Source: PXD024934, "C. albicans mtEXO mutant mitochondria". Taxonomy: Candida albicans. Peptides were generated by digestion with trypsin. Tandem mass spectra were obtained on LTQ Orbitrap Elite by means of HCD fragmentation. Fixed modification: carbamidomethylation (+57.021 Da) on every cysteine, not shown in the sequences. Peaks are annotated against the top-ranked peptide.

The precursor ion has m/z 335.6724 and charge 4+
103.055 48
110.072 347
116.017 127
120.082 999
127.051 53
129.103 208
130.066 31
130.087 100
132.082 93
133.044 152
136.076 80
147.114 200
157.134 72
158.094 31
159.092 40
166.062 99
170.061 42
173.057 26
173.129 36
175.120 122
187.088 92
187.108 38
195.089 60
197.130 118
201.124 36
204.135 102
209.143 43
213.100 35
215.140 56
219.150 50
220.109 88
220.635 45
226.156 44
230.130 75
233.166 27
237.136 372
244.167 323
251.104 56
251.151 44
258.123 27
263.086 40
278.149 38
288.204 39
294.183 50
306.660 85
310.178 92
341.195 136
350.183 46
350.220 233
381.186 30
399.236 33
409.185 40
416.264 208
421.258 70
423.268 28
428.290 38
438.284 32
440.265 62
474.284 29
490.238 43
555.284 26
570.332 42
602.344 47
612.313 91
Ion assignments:
- H immonium, 110.07
- F immonium, 120.08
- y(1)-H2O, 129.10
- y(1)-NH3, 130.09
- C(cam) immonium, 133.04
- y(1), 147.11
- internal GD, 173.06
- y(2)-NH3, 187.11
- internal HG, 195.09
- y(2), 204.14
- a(2), 209.14
- y(4)++, 220.64
- b(2), 237.14
- internal HL, 251.15
- y(5)++, 278.15
- y(6)++, 306.66
- y(3), 341.20
- b(3), 350.22
- internal GDVH, 409.19
- b(4), 421.26
- y(4), 440.27
- y(6), 612.31
First choice: VHLACFGDVHGK
Confidence: near certain
Lower-ranked matches: none in contention
Modifications: only the fixed ones; Precursor mass error: +7.6 ppm; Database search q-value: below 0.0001; Source protein: AB hydrolase-1 domain-containing protein (CAALFM_C600250WA, A0A1D8PPA2); Protein positions: 255-266; Taxon: Candida albicans; Precursor neutral mass: 1338.660 Da; Residues whose order the peaks leave open: V1-H2, C5-F6